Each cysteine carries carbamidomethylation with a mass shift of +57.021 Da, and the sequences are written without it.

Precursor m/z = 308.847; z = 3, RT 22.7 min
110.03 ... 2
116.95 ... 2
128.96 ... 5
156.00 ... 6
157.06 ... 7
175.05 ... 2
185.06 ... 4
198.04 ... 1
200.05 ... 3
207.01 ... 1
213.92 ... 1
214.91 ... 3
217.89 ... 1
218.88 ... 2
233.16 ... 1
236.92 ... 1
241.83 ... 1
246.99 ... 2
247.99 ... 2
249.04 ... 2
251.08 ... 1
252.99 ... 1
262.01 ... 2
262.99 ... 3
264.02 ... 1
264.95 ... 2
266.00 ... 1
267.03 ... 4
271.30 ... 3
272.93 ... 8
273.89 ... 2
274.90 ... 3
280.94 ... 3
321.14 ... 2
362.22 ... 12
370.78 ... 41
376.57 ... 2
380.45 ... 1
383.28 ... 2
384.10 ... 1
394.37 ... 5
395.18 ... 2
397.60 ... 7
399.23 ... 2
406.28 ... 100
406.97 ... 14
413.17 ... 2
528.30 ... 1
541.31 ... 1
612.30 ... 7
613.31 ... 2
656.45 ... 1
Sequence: LAKAKEQH, 99%
Formula: C40H69N13O12
Explained intensity: 58%
Cleavages seen: 4 of 7
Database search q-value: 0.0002
Protein match: Glutathione S-transferase 2 (gst2, O59827)
Position in protein: 223-230
Protein's organism: Schizosaccharomyces pombe
Peak assignments:
mz,ion
110.03,Imm-H
156.00,y_1
185.06,b_2
267.03,y_2-NH3
370.78,y_6++
406.28,y_7++
612.30,y_5
613.31,y_5 isotope

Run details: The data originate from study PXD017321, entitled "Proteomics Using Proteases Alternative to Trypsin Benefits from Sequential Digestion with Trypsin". The sample under study is from Schizosaccharomyces pombe OY26. Sample details: strain: oy26; material: whole cell lysate; extract: in-gel digest with GluC. The protease here was Glu-C. The peptide ions were fragmented by CID; the mass spectrometer was LTQ Orbitrap Elite. Expect fragment mass errors of up to 0.5 m/z.